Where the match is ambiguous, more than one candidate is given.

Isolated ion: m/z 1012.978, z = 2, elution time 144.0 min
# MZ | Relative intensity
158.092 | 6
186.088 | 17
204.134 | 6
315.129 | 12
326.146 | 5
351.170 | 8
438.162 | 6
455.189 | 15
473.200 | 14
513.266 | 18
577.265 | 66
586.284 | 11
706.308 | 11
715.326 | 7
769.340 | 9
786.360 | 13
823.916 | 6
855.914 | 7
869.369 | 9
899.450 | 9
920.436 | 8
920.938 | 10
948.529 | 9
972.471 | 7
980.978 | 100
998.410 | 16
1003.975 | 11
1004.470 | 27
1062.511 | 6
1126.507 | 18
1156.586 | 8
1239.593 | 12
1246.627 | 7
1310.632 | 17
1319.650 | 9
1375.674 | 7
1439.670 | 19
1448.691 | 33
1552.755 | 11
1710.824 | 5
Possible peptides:
#1 NAESAIEALKEYEPEM[Oxidation]GK - 0.99
Mods: oxidation on M16; Formula: C86H137N21O33S; Share of listed intensity explained: 95%; Cleavages seen: 13 of 17; Protein: Calcium-transporting ATPase sarcoplasmic/endoplasmic reticulum type (SERCA, P22700); Protein's organism: Drosophila melanogaster; Neutral mass: 2023.941 Da; Order taken from the database: N1-A2, S4-A5, P14-E15, G17-K18
Peak labels: 158.092: a2+, 186.088: b2+, 204.134: y2+, 315.129: b3+, 351.170: y3+, 455.189: b5-H2O+, 473.200: b5+, 513.266: y5-CH4SO+, 577.265: y5+, 586.284: b6+, 706.308: y6+, 715.326: b7+, 769.340: b8-NH3+, 786.360: b8+, 823.916: y15-CH4SO++, 855.914: y15++, 869.369: y7+, 899.450: b9+, 920.436: y16++, 920.938: y16++ isotope, 980.978: p-CH4SO++, 998.410: y8+, 1003.975: p-H2O++, 1004.470: p-NH3++, 1062.511: y9-CH4SO+, 1126.507: y9+, 1156.586: b11+, 1239.593: y10+, 1246.627: y11-CH4SO+, 1310.632: y11+, 1319.650: b12+, 1375.674: y12-CH4SO+, 1439.670: y12+, 1448.691: b13+, 1552.755: y13+, 1710.824: y15+

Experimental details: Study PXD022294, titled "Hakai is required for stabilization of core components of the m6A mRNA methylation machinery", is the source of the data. The sample is from Drosophila melanogaster. Protein cleavage by trypsin. For these measurements the instrument was Q Exactive Plus and fragmentation was done by HCD.